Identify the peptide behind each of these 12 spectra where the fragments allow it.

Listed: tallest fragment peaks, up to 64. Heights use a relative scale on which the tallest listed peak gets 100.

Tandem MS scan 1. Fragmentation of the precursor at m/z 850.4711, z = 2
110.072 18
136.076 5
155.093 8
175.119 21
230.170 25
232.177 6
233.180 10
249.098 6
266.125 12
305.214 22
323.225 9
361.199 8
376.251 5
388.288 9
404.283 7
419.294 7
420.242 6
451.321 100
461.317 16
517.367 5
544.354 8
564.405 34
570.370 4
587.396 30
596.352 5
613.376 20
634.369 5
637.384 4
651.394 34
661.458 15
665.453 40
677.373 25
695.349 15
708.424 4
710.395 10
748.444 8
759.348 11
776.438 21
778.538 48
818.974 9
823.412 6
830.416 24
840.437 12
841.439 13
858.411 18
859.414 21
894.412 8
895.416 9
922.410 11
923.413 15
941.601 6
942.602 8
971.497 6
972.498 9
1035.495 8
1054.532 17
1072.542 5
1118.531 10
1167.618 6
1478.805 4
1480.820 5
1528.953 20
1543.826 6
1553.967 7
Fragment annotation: 451.321 y1 +K[+304.2071] | 564.405 y2 +I | 665.453 y3 +T | 778.538 y4 +L | 941.601 y5 +Y | 461.317 b1 +[+304.2071]-R | 759.348 b3 +M[+15.9949]C[+47.9847] | 922.410 b4 +Y | 1035.495 b5 +L | 544.354 b2-CH4SO | 695.349 b3-CH4SO | 858.411 b4-CH4SO | 971.497 b5-CH4SO | 1072.542 b6-CH4SO | 1118.531 b6-H2O | 894.412 a4 | 136.076 imm Y | 305.214 intact tag
Match: [+304.2071]-RM[+15.9949]C[+47.9847]YLTIK[+304.2071] - 0.90

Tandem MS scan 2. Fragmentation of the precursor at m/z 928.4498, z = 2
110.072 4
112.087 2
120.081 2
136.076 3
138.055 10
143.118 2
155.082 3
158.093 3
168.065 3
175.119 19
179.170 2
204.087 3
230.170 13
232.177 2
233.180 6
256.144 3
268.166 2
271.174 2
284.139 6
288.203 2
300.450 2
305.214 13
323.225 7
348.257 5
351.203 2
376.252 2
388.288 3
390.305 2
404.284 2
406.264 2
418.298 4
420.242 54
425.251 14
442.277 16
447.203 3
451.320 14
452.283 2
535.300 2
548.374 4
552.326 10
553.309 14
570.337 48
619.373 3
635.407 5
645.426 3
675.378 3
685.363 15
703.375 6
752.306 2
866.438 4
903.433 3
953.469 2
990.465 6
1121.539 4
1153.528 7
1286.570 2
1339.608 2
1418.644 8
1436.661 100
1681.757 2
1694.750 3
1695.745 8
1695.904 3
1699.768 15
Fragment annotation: 175.119 y1 +R | 288.203 y2 +L | 442.277 y4 +PG | 570.337 y5 +Q | 685.363 y6 +D | 903.433 y7 +W[+31.9898] | 990.465 y8 +S | 1153.528 y9 +Y | 1339.608 y10 +W | 1436.661 y11 +P | 420.242 b1 +[+304.2071]-D | 703.375 b3 +PW | 866.438 b4 +Y | 953.469 b5 +S | 1286.570 b7 +W[+31.9898]D | 158.093 y1-NH3 | 271.174 y2-NH3 | 425.251 y4-NH3 | 553.309 y5-NH3 | 1418.644 y11-H2O | 675.378 a3 | 155.082 PG internal | 256.144 PW-CO internal | 268.166 PGL internal | 284.139 PW internal | 447.203 PWY internal | 752.306 PWYSW[+31.9898] internal | 112.087 imm R-NH3 | 136.076 imm Y | 305.214 intact tag
Match: [+304.2071]-DPWYSW[+31.9898]DQPGLR - 0.90

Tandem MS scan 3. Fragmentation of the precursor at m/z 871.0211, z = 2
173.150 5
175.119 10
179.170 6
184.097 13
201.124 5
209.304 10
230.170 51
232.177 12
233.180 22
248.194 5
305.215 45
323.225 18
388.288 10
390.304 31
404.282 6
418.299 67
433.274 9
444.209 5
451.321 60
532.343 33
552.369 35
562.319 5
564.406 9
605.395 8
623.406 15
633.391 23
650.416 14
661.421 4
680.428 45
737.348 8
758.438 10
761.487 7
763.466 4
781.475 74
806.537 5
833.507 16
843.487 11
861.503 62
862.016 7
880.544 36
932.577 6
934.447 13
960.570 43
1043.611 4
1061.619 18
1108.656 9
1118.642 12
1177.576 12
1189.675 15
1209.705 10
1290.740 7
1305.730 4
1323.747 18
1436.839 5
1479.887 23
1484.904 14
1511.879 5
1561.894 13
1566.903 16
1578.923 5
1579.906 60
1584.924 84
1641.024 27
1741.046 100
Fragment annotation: 451.321 y1 +K[+304.2071] | 552.369 y2 +T | 623.406 y3 +A | 680.428 y4 +G | 781.475 y5 +T | 880.544 y6 +V | 1108.656 y7 +K[+100.0160] | 1209.705 y8 +T | 1323.747 y9 +N | 418.299 b1 +[+304.2071]-L | 532.343 b2 +N | 633.391 b3 +T | 861.503 b4 +K[+100.0160] | 960.570 b5 +V | 1061.619 b6 +T | 1118.642 b7 +G | 1189.675 b8 +A | 763.466 y5-H2O | 1305.730 y9-H2O | 843.487 b4-H2O | 1043.611 b6-H2O | 390.304 a1 | 605.395 a3 | 833.507 a4 | 932.577 a5 | 862.016 parent-H2O++ | 1741.046 parent | 201.124 VT internal | 444.209 NTK[+100.0160] internal | 305.215 intact tag
Match: [+304.2071]-LNTK[+100.0160]VTGATK[+304.2071] - 0.90

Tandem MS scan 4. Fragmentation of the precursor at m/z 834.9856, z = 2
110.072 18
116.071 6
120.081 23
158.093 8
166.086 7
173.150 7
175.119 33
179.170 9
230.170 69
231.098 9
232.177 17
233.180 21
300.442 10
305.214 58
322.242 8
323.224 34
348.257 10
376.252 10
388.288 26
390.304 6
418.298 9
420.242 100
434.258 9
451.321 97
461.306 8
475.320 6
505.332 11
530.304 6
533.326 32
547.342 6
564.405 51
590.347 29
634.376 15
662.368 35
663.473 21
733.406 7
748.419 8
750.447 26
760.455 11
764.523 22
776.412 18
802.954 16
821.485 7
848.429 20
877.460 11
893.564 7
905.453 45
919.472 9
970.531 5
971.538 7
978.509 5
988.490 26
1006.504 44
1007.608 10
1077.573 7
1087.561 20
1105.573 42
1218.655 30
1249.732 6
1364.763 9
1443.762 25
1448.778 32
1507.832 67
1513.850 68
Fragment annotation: 451.321 y1 +K[+304.2071] | 564.405 y2 +L | 663.473 y3 +V | 764.523 y4 +T | 893.564 y5 +Q[+0.9840] | 1007.608 y6 +N | 1249.732 y8 +IE | 420.242 b1 +[+304.2071]-D | 533.326 b2 +I | 662.368 b3 +E | 776.412 b4 +N | 905.453 b5 +Q[+0.9840] | 1006.504 b6 +T | 1105.573 b7 +V | 1218.655 b8 +L | 988.490 b6-H2O | 1087.561 b7-H2O | 505.332 a2 | 634.376 a3 | 748.419 a4 | 877.460 a5 | 978.509 a6 | 1077.573 a7 | 231.098 Q[+0.9840]T internal | 305.214 intact tag
Match: [+304.2071]-DIENQ[+0.9840]TVLK[+304.2071] - 0.99

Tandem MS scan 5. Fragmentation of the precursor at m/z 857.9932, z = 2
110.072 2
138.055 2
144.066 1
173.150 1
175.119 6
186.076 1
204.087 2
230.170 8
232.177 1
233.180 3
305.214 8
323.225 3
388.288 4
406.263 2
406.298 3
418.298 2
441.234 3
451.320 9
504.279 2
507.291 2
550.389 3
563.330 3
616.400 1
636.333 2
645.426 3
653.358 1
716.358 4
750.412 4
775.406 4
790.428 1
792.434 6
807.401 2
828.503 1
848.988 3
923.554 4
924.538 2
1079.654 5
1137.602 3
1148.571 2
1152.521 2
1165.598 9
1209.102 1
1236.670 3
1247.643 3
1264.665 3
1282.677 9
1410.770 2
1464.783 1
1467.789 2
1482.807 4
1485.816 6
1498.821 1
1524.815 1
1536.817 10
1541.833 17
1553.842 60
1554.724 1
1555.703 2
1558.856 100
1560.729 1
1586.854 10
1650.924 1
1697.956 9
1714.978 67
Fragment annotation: 451.320 y1 +K[+304.2071] | 550.389 y2 +V | 923.554 y5 +PFE | 1079.654 y6 +R | 507.291 b1 +[+304.2071]-W[+15.9949] | 636.333 b2 +E | 792.434 b3 +R | 1165.598 b6 +PFE | 1264.665 b7 +V | 775.406 b3-NH3 | 1148.571 b6-NH3 | 1247.643 b7-NH3 | 1137.602 a6 | 1236.670 a7 | 848.988 parent-H2O++ | 1714.978 parent | 305.214 intact tag
Match: [+304.2071]-W[+15.9949]ERPFEVK[+304.2071] - 0.40

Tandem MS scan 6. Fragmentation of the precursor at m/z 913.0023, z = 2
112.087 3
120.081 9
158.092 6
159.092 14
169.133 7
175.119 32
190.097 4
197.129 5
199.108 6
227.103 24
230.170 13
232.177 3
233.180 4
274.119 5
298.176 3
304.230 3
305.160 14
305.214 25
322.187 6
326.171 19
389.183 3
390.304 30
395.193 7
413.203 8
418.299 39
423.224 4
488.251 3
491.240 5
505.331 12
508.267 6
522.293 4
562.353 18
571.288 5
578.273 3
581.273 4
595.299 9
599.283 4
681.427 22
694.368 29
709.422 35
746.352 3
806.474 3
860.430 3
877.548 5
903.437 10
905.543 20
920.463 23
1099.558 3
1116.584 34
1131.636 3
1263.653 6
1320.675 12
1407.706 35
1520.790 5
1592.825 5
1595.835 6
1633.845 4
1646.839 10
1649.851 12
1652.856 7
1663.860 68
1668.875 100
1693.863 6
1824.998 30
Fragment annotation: 175.119 y1 +R | 322.187 y2 +F | 508.267 y3 +W | 595.299 y4 +S | 694.368 y5 +V | 920.463 y7 +PE | 1116.584 y9 +PV | 1263.653 y10 +F | 1320.675 y11 +G | 1407.706 y12 +S | 418.299 b1 +[+304.2071]-I | 505.331 b2 +S | 562.353 b3 +G | 709.422 b4 +F | 806.474 b5 +P | 905.543 b6 +V | 1131.636 b8 +PE | 158.092 y1-NH3 | 305.160 y2-NH3 | 491.240 y3-NH3 | 578.273 y4-NH3 | 903.437 y7-NH3 | 1099.558 y9-NH3 | 390.304 a1 | 681.427 a4 | 877.548 a6 | 1824.998 parent | 169.133 PV-CO internal | 197.129 PV internal | 199.108 PE-CO internal | 227.103 PE internal | 274.119 SW internal | 326.171 VPE internal | 389.183 SGFP internal | 413.203 PEVS internal | 423.224 PVPE internal | 522.293 PVPEV internal | 599.283 PEVSW internal | 746.352 PEVSWF internal | 112.087 imm R-NH3 | 120.081 imm F | 159.092 imm W | 305.214 intact tag
Match: [+304.2071]-ISGFPVPEVSWFR - 0.99

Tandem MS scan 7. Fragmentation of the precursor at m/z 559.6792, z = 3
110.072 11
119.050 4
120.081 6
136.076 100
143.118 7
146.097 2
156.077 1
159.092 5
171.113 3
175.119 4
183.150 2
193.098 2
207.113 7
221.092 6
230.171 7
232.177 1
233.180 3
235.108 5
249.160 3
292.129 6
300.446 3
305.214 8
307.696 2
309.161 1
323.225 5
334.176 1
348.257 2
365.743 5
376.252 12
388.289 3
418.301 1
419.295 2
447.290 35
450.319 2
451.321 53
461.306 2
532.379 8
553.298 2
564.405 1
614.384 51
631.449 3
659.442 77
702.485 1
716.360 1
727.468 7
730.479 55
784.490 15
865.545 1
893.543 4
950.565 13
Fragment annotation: 451.321 y1 +K[+304.2071] | 614.384 y2 +Y | 307.696 y2++ | 727.468 y3 +I | 784.490 y4 +G | 376.252 b1 +[+304.2071]-A | 659.442 b4 +VAL | 730.479 b5 +A | 893.543 b6 +Y | 950.565 b7 +G | 348.257 a1 | 631.449 a4 | 702.485 a5 | 865.545 a6 | 143.118 VA-CO internal | 171.113 VA internal | 193.098 YG-CO internal | 207.113 AY-CO internal | 221.092 YG internal | 235.108 AY internal | 292.129 AYG internal | 334.176 YGI internal | 136.076 imm Y | 305.214 intact tag
Match: [+304.2071]-AVALAYGIYK[+304.2071] - 0.95

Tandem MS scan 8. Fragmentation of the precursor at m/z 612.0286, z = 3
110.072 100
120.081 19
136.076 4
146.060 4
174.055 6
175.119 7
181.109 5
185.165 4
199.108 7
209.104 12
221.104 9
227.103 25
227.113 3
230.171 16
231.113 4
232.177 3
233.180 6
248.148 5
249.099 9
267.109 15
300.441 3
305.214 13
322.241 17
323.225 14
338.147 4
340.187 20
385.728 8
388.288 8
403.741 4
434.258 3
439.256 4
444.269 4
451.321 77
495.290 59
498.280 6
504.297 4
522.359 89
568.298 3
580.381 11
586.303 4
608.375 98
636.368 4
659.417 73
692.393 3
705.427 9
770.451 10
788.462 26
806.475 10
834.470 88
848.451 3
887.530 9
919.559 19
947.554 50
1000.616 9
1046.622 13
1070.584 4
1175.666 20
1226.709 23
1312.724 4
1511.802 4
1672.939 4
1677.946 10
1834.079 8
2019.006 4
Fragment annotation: 451.321 y1 +K[+304.2071] | 522.359 y2 +A | 659.417 y3 +H | 788.462 y4 +E | 887.530 y5 +V | 444.269 y5++ | 1000.616 y6 +L | 1226.709 y8 +PE | 495.290 b1 +[+304.2071]-W[+3.9949] | 608.375 b2 +L | 705.427 b3 +P | 834.470 b4 +E | 947.554 b5 +L | 1046.622 b6 +V | 1175.666 b7 +E | 1312.724 b8 +H | 770.451 y4-H2O | 385.728 y4-H2O++ | 580.381 a2 | 806.475 a4 | 919.559 a5 | 1834.079 parent | 181.109 HA-CO internal | 199.108 PE-CO internal | 209.104 HA internal | 227.103 PE internal | 249.099 EH-H2O internal | 267.109 EH internal | 338.147 EHA internal | 340.187 LPE internal | 439.256 PELV internal | 568.298 PELVE internal | 110.072 imm H | 305.214 intact tag
Match: [+304.2071]-W[+3.9949]LPELVEHAK[+304.2071] - 0.90

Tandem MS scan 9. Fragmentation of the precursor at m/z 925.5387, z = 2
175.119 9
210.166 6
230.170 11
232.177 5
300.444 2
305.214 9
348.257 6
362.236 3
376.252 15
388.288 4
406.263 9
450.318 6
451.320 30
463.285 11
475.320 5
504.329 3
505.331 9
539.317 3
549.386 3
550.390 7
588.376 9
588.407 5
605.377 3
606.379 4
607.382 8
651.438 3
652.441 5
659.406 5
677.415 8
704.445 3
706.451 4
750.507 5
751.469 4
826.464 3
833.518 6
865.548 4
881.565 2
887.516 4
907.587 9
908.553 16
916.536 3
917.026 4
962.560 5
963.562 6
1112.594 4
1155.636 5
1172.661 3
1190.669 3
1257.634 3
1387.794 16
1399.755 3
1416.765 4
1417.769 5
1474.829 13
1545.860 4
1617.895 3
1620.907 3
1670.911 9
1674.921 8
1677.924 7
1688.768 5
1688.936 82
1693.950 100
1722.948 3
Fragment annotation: 451.320 y1 +K[+304.2071] | 677.415 y3 +PE | 833.518 y4 +R | 962.560 y5 +E | 1190.669 y7 +VE | 376.252 b1 +[+304.2071]-A | 463.285 b2 +S | 659.406 b4 +PV | 887.516 b6 +VE | 1172.661 b8 +ER | 1155.636 b8-NH3 | 348.257 a1 | 305.214 intact tag | 963.562 y5 isotope
Match: [+304.2071]-ASPVVEERPEK[+304.2071] selected as M+1 - 0.99

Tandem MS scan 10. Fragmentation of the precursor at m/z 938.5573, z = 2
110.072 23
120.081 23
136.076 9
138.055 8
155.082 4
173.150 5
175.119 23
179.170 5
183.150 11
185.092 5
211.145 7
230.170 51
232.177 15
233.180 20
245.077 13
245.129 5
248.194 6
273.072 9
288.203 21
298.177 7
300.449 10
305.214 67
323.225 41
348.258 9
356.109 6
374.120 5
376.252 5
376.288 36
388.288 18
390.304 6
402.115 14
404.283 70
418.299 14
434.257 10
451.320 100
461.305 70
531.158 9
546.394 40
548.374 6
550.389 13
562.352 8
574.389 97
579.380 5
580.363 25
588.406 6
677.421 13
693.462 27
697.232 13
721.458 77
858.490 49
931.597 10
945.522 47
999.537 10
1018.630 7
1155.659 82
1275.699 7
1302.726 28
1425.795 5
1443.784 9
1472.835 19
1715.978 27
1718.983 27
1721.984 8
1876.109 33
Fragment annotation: none
Match: unidentified

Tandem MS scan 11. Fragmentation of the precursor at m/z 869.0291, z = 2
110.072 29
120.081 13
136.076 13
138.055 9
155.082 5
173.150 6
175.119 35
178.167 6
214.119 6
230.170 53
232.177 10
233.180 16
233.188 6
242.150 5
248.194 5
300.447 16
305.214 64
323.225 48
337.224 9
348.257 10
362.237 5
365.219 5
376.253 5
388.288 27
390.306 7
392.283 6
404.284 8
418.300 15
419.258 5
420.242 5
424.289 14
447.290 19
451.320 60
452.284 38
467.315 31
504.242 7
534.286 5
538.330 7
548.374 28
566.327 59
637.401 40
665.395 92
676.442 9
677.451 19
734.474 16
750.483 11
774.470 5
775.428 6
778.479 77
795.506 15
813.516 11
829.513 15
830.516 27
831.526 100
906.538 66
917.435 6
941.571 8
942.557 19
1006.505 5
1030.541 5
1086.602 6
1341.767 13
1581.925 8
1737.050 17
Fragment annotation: 451.320 y1 +K[+304.2071] | 677.451 y3 +P[+15.9949]I | 734.474 y4 +G | 831.526 y5 +P | 452.284 b1 +[+304.2071]-F | 566.327 b2 +N | 665.395 b3 +V | 778.479 b4 +I | 906.538 b5 +Q | 942.557 y6-NH3 | 424.289 a1 | 538.330 a2 | 637.401 a3 | 750.483 a4 | 1737.050 parent | 155.082 PG internal | 214.119 NV internal | 242.150 IQ internal | 120.081 imm F | 305.214 intact tag
Match: [+304.2071]-FNVIQPGP[+15.9949]IK[+304.2071] - 0.75

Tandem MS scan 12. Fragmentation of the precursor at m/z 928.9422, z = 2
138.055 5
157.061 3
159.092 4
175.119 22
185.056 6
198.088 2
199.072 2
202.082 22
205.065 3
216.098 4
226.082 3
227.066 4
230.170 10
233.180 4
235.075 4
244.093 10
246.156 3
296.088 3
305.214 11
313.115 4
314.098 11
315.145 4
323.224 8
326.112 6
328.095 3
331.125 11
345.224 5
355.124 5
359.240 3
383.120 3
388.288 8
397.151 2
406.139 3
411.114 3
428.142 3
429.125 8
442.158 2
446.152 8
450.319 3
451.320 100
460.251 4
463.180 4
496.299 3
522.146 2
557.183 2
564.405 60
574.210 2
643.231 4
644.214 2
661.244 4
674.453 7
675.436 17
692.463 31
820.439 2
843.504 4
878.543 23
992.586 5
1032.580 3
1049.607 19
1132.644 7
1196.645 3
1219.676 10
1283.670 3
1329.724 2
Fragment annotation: 451.320 y1 +K[+304.2071] | 564.405 y2 +I | 692.463 y3 +Q | 878.543 y4 +W | 992.586 y5 +N | 1049.607 y6 +G | 1196.645 y7 +M[+15.9949] | 1283.670 y8 +S | 202.082 b2 +SN | 331.125 b3 +E | 446.152 b4 +D | 574.210 b5 +Q | 661.244 b6 +S | 674.453 y3-H2O | 675.436 y3-NH3 | 1032.580 y6-NH3 | 1132.644 y7-CH4SO | 1219.676 y8-CH4SO | 185.056 b2-NH3 | 313.115 b3-H2O | 314.098 b3-NH3 | 428.142 b4-H2O | 429.125 b4-NH3 | 557.183 b5-NH3 | 643.231 b6-H2O | 644.214 b6-NH3 | 198.088 QS-H2O internal | 205.065 M[+15.9949]G internal | 216.098 QS internal | 226.082 NE-H2O internal | 235.075 SM[+15.9949] internal | 244.093 NE internal | 315.145 WQ internal | 406.139 SM[+15.9949]GN internal | 159.092 imm W | 305.214 intact tag
Match: SNEDQSM[+15.9949]GNWQIK[+304.2071] - 0.99

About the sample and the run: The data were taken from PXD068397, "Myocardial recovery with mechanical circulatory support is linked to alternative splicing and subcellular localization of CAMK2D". Derived from Homo sapiens. The proteins were cleaved with trypsin. Instrument for these spectra: Q Exactive HF-X. Multiply charged fragments may be listed at their singly charged m/z, since the data were charge-deconvoluted.